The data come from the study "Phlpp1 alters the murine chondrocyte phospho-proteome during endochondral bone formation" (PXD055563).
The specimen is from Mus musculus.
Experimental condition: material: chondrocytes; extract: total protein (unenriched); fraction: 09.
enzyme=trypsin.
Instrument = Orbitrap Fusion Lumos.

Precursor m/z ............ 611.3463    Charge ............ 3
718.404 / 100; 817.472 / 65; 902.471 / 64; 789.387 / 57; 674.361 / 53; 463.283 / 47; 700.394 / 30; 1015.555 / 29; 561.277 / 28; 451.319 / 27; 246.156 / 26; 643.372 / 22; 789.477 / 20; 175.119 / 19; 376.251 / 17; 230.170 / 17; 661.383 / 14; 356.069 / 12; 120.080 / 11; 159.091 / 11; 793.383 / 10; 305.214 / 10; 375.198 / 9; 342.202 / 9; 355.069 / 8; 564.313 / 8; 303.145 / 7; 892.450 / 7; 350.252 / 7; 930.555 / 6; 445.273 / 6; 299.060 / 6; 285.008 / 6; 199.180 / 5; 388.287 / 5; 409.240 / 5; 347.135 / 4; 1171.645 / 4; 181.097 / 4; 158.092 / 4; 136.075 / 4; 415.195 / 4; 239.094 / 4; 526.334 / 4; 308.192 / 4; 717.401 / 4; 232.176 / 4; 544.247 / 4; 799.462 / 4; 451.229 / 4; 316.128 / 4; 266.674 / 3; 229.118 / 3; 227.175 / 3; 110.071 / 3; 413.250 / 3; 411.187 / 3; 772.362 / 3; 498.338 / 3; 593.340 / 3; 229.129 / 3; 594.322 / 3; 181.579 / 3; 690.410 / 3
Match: (tmtpro)-ASPTGVILDLWEAR
How sure: 99%
Mods: a TMTpro tag on the N-terminus
Molecular formula: C77[13C]7H135N19[15N]2O24
Calculated mass: 1831.0164 Da
Explained intensity: 78%
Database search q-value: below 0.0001
Protein: Netrin receptor UNC5B (Unc5b, Q8K1S3)
Taxon: Mus musculus
Neutral mass: 1831.017 Da
Order not fixed by the main ion series: P3-T4
Assigned peaks: y1+ 175.12, y2+ 246.16, y3+ 375.20, y4+ 561.28, y5+ 674.36, y6+ 789.39, y7+ 902.47, y8+ 1015.56, y10+ 1171.65, b1+ 376.25, b2+ 463.28, b4+ 661.38, b5+ 718.40, b6+ 817.47, b7+ 930.56, y1-NH3+ 158.09, y2-NH3+ 229.13, y4-NH3+ 544.25, y6-NH3+ 772.36, b2-H2O+ 445.27, b4-H2O+ 643.37, b5-H2O+ 700.39, b6-H2O+ 799.46, a5+ 690.41, a6+ 789.48, int(IL-CO) 199.18, int(IL) 227.18, int(LD) 229.12, int(WE) 316.13, int(ILD) 342.20, int(DLW) 415.20, Imm-W 159.09, tag ion 305.21